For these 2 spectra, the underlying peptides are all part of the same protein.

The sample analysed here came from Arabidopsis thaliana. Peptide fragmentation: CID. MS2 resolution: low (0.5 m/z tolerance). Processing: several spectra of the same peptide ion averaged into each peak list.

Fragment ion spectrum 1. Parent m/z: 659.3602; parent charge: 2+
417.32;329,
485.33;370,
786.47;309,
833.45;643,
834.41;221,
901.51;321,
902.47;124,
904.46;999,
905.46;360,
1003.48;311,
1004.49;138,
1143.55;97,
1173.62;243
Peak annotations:
mz,ion
417.32,y3 +LER
833.45,y7
904.46,y8 +A
1003.48,y9 +V
485.33,b4
786.47,b7 +SVD
901.51,b8 +D
1143.55,b10 +LE
834.41,y7 isotope
902.47,b8 isotope
905.46,y8 isotope
1004.49,y9 isotope
Possible identities:
1. [iTRAQ4plex]-GLVASVDDLER (prob. 99%)

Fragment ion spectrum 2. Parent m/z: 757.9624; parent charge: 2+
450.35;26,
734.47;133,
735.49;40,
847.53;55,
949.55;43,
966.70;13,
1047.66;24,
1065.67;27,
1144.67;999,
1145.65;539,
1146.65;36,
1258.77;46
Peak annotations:
mz,ion
734.47,y6
847.53,y7 +L
1144.67,y10 +PVT
966.70,b8
1065.67,b9 +V
949.55,b8-NH3
735.49,y6 isotope
1145.65,y10 isotope
Possible identities:
1. [iTRAQ4plex]-LIPVTLGQVFQR (prob. 99%)

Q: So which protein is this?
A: Plastid-lipid-associated protein 6, chloroplastic (PAP6, Q9LW57).

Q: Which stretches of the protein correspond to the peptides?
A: GLVASVDDLER (101-111), LIPVTLGQVFQR (164-175).

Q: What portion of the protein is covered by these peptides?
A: 8% of the sequence (23 out of 284 residues).